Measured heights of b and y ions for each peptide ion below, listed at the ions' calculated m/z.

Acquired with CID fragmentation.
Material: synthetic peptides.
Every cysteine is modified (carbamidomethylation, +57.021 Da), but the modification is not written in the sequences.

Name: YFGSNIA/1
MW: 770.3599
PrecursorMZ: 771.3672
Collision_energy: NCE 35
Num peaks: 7
311.14 10 b2
368.16 10 b3
455.19 20 b4
461.24 30 y5
569.24 110 b5
608.30 30 y6
682.32 999 b6

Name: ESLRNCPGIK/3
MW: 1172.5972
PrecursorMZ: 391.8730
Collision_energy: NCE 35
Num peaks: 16
130.60 22 y2++
147.11 65 y1
207.64 119 y4++
260.20 22 y2
287.65 65 y5++
300.66 717 b5++
317.22 65 y3
344.68 65 y6++
380.67 988 b6++
414.27 999 y4
422.73 261 y7++
479.27 22 y8++
486.27 33 b4
514.25 22 b9++
574.30 33 y5
688.34 98 y6

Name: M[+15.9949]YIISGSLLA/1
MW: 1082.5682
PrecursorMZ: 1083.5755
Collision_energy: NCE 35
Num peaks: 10
424.19 60 b3
537.27 50 b4
547.31 40 y6
624.31 30 b5
660.39 60 y7
681.33 30 b6
768.36 110 b7
773.48 20 y8
881.44 569 b8
994.53 999 b9

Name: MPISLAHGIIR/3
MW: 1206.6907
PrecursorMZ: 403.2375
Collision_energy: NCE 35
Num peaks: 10
201.15 10 y3++
229.10 10 b2
298.19 10 y5++
342.18 20 b3
375.70 20 b7++
390.25 10 y7++
433.76 60 y8++
458.31 30 y4
490.31 180 y9++
538.83 999 y10++

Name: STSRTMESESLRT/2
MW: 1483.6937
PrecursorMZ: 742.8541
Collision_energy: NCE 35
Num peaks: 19
389.25 20 y3
432.22 40 b4
476.28 120 y4
476.72 30 y8++
505.22 10 b9++
605.33 50 y5
648.81 30 y11++
664.31 30 b6
683.33 390 b12++
692.36 999 y6
699.34 50 y12++
793.35 160 b7
821.40 30 y7
880.38 10 b8
952.44 50 y8
1009.43 150 b9
1053.49 80 y9
1096.46 40 b10
1209.54 50 b11

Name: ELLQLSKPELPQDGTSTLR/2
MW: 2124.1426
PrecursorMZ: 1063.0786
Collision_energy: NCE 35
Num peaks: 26
356.22 10 b3
484.28 30 b4
597.36 50 b5
634.35 440 y6
684.39 40 b6
721.39 20 y13++
749.38 20 y7
764.90 20 y14++
812.49 30 b7
821.44 30 y15++
877.44 30 y8
885.47 30 y16++
909.54 10 b8
942.02 40 y17++
974.49 320 y9
976.02 150 b18++
998.56 30 y18++
1038.58 20 b9
1087.57 90 y10
1151.67 60 b10
1216.62 20 y11
1313.67 999 y12
1441.76 80 y13
1491.81 180 b13
1528.80 130 y14
1641.88 30 y15

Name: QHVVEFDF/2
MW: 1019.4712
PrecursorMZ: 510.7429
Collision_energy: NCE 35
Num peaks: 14
166.09 440 y1
266.12 20 b2
281.11 509 y2
365.19 70 b3
370.69 20 b6++
428.18 889 y3
446.71 40 y7++
464.26 240 b4
557.22 210 y4
593.30 420 b5
656.29 50 y5
740.37 689 b6
755.36 20 y6
855.40 999 b7

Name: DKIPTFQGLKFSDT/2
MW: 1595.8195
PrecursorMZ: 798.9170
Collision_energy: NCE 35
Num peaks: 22
244.13 50 b2
322.12 30 y3
357.21 230 b3
469.19 20 y4
597.29 80 y5
620.81 80 y11++
638.36 40 b11++
677.36 70 y12++
681.87 70 b12++
702.38 40 b6
710.37 20 y6
739.39 450 b13++
741.40 240 y13++
767.39 140 y7
830.44 40 b7
895.45 20 y8
1000.55 70 b9
1042.52 50 y9
1128.64 90 b10
1143.57 30 y10
1240.62 999 y11
1353.70 80 y12

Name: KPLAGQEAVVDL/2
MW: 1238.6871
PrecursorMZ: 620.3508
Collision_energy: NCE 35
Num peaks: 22
226.15 30 b2
247.13 330 y2
339.24 40 b3
346.20 190 y3
398.22 30 b8++
410.28 60 b4
445.27 40 y4
447.76 200 b9++
467.30 30 b5
497.29 210 b10++
516.30 30 y5
554.80 929 b11++
595.36 50 b6
645.35 20 y6
724.40 90 b7
795.44 190 b8
830.43 30 y8
894.50 889 b9
901.46 20 y9
993.57 999 b10
1014.55 20 y10
1108.60 70 b11

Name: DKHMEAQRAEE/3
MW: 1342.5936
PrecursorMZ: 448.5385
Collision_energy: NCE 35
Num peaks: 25
148.06 130 y1
244.13 40 b2
256.62 20 b4++
277.10 20 y2
316.65 20 y5++
321.14 190 b5++
348.14 50 y3
352.17 40 y6++
356.66 130 b6++
381.19 90 b3
416.69 20 y7++
420.69 60 b7++
482.21 110 y8++
498.74 120 b8++
504.24 130 y4
512.23 70 b4
534.26 150 b9++
550.74 160 y9++
598.78 999 b10++
614.79 60 y10++
632.30 160 y5
641.27 40 b5
703.34 300 y6
712.31 10 b6
832.38 50 y7

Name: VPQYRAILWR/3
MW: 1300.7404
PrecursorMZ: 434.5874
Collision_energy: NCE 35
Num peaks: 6
197.13 24 b2
414.74 12 b7++
474.28 24 y3
489.29 47 y7++
553.32 235 y8++
601.84 999 y9++

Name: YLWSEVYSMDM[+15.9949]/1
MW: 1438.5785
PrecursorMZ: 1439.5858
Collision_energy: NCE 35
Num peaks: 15
463.23 80 b3
499.15 110 y4
550.27 40 b4
662.22 679 y5
679.31 340 b5
761.28 370 y6
778.38 989 b6
890.33 160 y7
941.44 999 b7
977.36 390 y8
1028.47 370 b8
1159.51 360 b9
1163.44 549 y9
1274.54 529 b10
1276.52 20 y10